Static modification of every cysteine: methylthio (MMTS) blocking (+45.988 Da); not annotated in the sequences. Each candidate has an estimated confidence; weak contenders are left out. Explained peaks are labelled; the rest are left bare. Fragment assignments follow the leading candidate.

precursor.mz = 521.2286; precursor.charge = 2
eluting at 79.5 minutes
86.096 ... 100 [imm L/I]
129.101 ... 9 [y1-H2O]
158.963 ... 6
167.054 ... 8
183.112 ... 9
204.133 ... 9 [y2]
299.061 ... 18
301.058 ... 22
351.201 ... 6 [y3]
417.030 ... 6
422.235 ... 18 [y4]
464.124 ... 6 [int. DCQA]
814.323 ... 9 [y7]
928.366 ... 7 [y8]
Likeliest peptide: LNDCQAFGK (99%)
PTMs: only the fixed ones; Molecular formula: C43H68N12O14S2; Calculated mass: 1040.4419 Da; Precursor error: +0.7 ppm; Share of listed intensity explained: 71%; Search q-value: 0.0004; Protein match: 3,4-dihydroxy-2-butanone 4-phosphate synthase (RIB3, Q99258); Measured neutral mass: 1040.443 Da

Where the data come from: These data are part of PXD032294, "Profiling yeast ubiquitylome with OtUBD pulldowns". Sample origin: Saccharomyces cerevisiae. The sample: material: whole cell lysate, affinity pulldown eluate; medium: YPD; time: mid-exponential phase. The proteins had been digested by trypsin. Instrument = Q Exactive.